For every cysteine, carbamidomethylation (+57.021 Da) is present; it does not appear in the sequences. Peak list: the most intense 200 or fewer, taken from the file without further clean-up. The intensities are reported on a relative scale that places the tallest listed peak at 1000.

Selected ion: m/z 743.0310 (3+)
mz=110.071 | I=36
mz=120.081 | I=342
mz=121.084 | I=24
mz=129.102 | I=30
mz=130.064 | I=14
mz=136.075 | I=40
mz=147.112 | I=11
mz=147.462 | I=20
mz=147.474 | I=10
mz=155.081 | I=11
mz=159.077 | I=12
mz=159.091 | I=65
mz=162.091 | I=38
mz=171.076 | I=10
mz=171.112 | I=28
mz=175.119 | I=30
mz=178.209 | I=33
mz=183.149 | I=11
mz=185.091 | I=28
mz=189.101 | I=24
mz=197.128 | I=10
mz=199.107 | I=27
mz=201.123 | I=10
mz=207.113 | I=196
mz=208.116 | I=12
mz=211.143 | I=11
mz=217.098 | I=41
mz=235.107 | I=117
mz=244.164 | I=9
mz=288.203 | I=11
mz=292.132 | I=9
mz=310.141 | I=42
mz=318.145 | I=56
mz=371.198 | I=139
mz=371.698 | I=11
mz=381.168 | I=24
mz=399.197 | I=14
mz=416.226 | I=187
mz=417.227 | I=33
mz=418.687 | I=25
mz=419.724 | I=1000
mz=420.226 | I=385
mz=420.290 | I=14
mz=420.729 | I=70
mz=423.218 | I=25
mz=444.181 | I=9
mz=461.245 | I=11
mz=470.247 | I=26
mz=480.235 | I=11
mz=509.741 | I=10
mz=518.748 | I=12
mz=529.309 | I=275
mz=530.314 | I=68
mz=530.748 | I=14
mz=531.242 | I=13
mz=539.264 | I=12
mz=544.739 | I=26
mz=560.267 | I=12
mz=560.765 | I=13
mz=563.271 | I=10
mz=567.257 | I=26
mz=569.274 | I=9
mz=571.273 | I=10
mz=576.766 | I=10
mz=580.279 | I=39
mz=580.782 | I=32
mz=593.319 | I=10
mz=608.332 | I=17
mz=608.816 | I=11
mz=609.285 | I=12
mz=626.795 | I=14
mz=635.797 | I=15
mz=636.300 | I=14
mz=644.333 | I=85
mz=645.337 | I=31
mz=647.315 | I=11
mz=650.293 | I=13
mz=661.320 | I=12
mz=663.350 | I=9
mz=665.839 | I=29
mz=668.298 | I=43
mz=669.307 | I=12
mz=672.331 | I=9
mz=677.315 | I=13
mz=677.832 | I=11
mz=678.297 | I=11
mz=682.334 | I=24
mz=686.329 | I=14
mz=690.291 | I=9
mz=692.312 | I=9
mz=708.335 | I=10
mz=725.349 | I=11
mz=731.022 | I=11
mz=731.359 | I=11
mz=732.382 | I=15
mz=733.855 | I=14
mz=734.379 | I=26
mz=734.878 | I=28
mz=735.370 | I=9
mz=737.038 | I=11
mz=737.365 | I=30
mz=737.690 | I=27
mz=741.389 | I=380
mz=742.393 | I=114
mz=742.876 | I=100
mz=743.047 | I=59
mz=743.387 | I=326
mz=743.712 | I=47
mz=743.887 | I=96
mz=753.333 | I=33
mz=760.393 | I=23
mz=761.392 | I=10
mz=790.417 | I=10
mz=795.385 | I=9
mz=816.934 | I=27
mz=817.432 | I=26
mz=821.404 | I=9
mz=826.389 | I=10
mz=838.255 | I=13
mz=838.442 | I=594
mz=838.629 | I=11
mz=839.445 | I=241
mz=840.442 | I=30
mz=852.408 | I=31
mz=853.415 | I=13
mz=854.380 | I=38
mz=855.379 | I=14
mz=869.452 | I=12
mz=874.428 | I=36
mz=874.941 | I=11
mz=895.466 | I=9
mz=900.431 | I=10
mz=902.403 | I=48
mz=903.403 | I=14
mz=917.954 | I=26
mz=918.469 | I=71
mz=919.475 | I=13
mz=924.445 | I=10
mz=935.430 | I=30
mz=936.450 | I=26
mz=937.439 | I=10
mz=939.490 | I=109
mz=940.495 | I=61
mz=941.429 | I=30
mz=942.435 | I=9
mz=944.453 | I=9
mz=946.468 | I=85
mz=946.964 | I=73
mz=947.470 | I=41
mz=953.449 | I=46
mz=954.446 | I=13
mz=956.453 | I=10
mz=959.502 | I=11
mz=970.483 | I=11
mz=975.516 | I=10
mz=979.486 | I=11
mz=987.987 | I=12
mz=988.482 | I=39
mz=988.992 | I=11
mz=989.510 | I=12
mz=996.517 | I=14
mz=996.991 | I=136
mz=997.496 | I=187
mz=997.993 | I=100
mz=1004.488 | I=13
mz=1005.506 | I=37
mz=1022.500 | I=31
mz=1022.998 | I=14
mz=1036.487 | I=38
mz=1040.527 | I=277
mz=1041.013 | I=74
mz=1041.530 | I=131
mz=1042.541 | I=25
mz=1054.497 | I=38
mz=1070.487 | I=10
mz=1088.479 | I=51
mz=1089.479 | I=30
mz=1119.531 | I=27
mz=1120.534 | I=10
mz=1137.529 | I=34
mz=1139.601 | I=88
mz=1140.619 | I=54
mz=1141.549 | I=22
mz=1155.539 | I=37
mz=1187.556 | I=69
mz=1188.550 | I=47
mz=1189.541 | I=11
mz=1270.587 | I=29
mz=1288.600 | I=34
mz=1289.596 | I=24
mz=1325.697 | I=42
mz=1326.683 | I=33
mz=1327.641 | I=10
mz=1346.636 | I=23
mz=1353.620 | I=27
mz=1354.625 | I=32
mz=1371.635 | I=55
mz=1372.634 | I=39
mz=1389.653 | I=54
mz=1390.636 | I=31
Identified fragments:
y1: 175.119
y4: 416.226
y5: 529.309
y6: 644.333
y7: 741.389
y7^2: 371.198
y8: 838.442
y8^2: 419.724
y9: 939.490
y9^2: 470.247
y10: 1040.527
y11: 1139.601
y12: 1325.697
y12^2: 663.350
y14^2: 760.393
y15^2: 816.934
y16^2: 874.428
y17^2: 917.954
y18^2: 946.468
y19^2: 996.991
b2: 235.107
b9: 902.403
b10: 1088.479
b10^2: 544.739
b11: 1187.556
b12: 1288.600
b13: 1389.653
y4-NH3: 399.197
y8-NH3: 821.404
y9-H2O^2: 461.245
y19-H2O^2: 987.987
y19-NH3^2: 988.482
b2-H2O: 217.098
b3-H2O: 318.145
b10-H2O: 1070.487
b12-H2O: 1270.587
b12-H2O^2: 635.797
b13-H2O: 1371.635
b13-H2O^2: 686.329
a2: 207.113
p-H2O^3: 737.038
p-NH3^3: 737.365
int(PG): 155.081
int(TG): 159.077
int(LG): 171.112
int(IP-CO): 183.149
int(TP): 199.107
int(VT): 201.123
int(IP): 211.143
int(PPD): 310.141
int(GHW): 381.168
int(HWV): 423.218
int(GHWV): 480.235
imm H: 110.071
imm F: 120.081
imm W: 159.091
imm F iso1: 121.084
a2 iso1: 208.116
y7^2 iso1: 371.698
y4 iso1: 417.227
y8^2 iso1: 420.226
y8^2 iso2: 420.729
y5 iso1: 530.314
b12-H2O^2 iso1: 636.300
y6 iso1: 645.337
p-NH3^3 iso1: 737.690
y7 iso1: 742.393
y15^2 iso1: 817.432
y8 iso1: 839.445
y8 iso2: 840.442
y16^2 iso1: 874.941
b9 iso1: 903.403
y9 iso1: 940.495
y18^2 iso1: 946.964
y18^2 iso2: 947.470
y19-NH3^2 iso1: 988.992
y19-NH3^2 iso2: 989.510
y19^2 iso1: 997.496
y19^2 iso2: 997.993
y10 iso1: 1041.530
y10 iso2: 1042.541
b10 iso1: 1089.479
y11 iso1: 1140.619
b11 iso1: 1188.550
b11 iso2: 1189.541
b12 iso1: 1289.596
y12 iso1: 1326.683
b13-H2O iso1: 1372.634
b13 iso1: 1390.636
What it could be:
1) FSTGSDLGHWVTTPPDIPGSR, probability 99%
Modifications: none
Molecular formula: C99H147N27O32
Precursor error: +0.3 ppm
Explained intensity: 73%
Cleavages seen: 16 of 20
Cleavage: one end was not made by the enzyme
Stretches of unproven order: F1-S2, G8-H9, P18-S20

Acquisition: Conditions of this sample: run type: standard; material: synthetic tryptic peptide pool. Fragment spectra were generated by HCD and measured on Orbitrap Fusion ETD. The sample consists of synthetic peptides.